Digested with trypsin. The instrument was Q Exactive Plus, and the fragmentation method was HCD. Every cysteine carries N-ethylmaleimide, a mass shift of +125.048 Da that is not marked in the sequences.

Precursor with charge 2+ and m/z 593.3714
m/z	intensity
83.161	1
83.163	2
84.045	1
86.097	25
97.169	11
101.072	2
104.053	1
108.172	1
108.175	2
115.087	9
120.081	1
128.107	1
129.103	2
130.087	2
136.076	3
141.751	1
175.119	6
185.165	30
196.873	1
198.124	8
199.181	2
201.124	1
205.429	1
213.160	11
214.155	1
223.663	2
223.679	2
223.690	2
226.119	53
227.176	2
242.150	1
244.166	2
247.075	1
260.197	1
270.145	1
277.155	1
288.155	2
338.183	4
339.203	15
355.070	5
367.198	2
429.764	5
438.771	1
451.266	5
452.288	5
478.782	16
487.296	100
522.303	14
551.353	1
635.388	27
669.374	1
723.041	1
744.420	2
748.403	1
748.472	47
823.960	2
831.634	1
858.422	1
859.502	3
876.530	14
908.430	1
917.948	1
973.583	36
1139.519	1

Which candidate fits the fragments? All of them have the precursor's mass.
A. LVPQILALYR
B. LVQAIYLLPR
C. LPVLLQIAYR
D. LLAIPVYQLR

A, i.e. LVPQILALYR. b and y ions with a match: 12 for A, 4 for B, 5 for C and 2 for D.

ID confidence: confident, 99%
Peaks accounted for:
- immonium Q-NH3, 84.045
- immonium L/I, 86.097
- immonium Q, 101.072
- immonium Y, 136.076
- y(1), 175.119
- a(2), 185.165
- int PQ-CO, 198.124
- int IL-CO, 199.181
- b(2), 213.160
- int QI-CO, 214.155
- int PQ, 226.119
- int IL, 227.176
- int QI, 242.150
- int LY, 277.155
- y(2), 338.183
- int PQI, 339.203
- y(7)++, 438.771
- y(3), 451.266
- int PQIL, 452.288
- y(8)-NH3++, 478.782
- y(8)++, 487.296
- y(4), 522.303
- b(5), 551.353
- y(5), 635.388
- y(6), 748.472
- y(7)-NH3, 859.502
- y(7), 876.530
- y(8), 973.583